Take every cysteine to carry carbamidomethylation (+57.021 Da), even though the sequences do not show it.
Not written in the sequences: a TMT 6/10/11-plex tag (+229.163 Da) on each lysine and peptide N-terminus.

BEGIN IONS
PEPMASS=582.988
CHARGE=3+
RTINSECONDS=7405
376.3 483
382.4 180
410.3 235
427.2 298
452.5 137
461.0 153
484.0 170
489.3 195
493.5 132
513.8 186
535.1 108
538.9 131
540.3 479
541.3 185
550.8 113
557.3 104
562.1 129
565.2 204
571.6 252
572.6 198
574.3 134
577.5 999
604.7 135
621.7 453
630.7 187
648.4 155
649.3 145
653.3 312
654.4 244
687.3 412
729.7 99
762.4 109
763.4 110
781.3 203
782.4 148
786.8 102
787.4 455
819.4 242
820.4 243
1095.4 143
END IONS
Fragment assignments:
410.3,b6++
427.2,y3
493.5,y8++
535.1,b3
538.9,b8-H2O++
540.3,y4
541.3,y4 M+1
550.8,y9++
648.4,b4
653.3,y5
729.7,b11++
762.4,b5
763.4,y6-H2O
781.3,y6
786.8,b12++
819.4,b6
Best match: FGTLNGFQILHDR
Probability: 99%
Explained intensity: 33%
Backbone bonds with an ion: 10 of 12
Precursor neutral mass: 1745.942 Da

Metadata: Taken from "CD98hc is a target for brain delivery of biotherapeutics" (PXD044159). The sample derives from Homo sapiens. The digest was prepared with trypsin. Fragmentation: CID; instrument: Orbitrap Fusion. Expect fragment mass errors of up to 0.5 m/z.